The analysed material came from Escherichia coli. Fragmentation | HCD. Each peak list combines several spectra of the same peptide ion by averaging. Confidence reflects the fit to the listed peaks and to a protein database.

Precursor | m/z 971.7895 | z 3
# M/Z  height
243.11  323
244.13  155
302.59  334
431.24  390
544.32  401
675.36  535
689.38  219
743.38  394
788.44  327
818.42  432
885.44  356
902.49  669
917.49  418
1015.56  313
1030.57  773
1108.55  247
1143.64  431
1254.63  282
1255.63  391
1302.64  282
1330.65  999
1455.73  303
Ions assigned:
- 902.49: y7
- 675.36: y5
- 1143.64: y9
- 544.32: y4
- 1255.63: y10-NH3
- 431.24: y3
- 788.44: y6
- 1015.56: y8
Ranking:
1) QCKEVASLCDGDTFSGEQLNLMLQQR | 0.90
PTMs: none
Formula: C120H197N35O43S3
Calculated monoisotopic mass: 2912.3467 Da
Matched intensity: 39%
Cleavages seen: 7 of 25
Protein: Putative Lon protease homolog (ycbZ, P75867)
Protein positions: 295-320